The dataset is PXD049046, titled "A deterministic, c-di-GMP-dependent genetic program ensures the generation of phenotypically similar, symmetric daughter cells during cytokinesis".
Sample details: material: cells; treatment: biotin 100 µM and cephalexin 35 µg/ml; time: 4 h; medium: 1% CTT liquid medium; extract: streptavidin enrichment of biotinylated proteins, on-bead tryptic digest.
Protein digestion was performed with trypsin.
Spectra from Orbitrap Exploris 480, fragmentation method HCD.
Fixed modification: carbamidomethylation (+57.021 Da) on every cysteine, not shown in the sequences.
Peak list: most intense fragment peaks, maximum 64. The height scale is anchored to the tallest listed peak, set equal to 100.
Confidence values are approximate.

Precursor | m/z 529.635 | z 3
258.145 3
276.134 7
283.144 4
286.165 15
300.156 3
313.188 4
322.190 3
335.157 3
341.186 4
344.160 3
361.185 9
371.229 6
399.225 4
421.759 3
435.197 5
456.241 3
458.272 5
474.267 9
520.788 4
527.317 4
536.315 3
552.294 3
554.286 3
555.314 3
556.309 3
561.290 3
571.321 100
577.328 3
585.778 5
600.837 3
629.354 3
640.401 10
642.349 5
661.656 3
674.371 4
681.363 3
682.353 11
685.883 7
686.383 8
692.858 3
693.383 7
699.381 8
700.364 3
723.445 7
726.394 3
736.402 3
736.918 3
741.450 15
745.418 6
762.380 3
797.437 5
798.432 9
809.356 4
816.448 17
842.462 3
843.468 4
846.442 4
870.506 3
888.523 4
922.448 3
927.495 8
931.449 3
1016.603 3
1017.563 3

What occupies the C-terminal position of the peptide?
Arginine [R].

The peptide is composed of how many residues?
14 residues.

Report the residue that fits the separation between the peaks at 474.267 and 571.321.
Taking the difference yields 97.054, in agreement with proline (P), residue mass 97.053.

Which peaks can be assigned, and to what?
361.185 → y3 +DAR
474.267 → y4 +L
571.321 → y5 +P
286.165 → y5++
699.381 → y6 +Q
846.442 → y7 +F
552.294 → y10++ +GVT
640.401 → b6
741.450 → b7 +T
371.229 → b7++
888.523 → b8 +F
344.160 → y3-NH3
554.286 → y5-NH3
681.363 → y6-H2O
682.353 → y6-NH3
341.186 → y6-H2O++
723.445 → b7-H2O
870.506 → b8-H2O
258.145 → internal-GVT
276.134 → internal-FQ
300.156 → internal-LEG
399.225 → internal-LEGV

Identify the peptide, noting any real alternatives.
LKLEGVTFQPLDAR (confidence 99%)

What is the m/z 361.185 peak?
The peak at m/z 361.185 comes from y3, that is, the last 3 residues (DAR), charge 1+.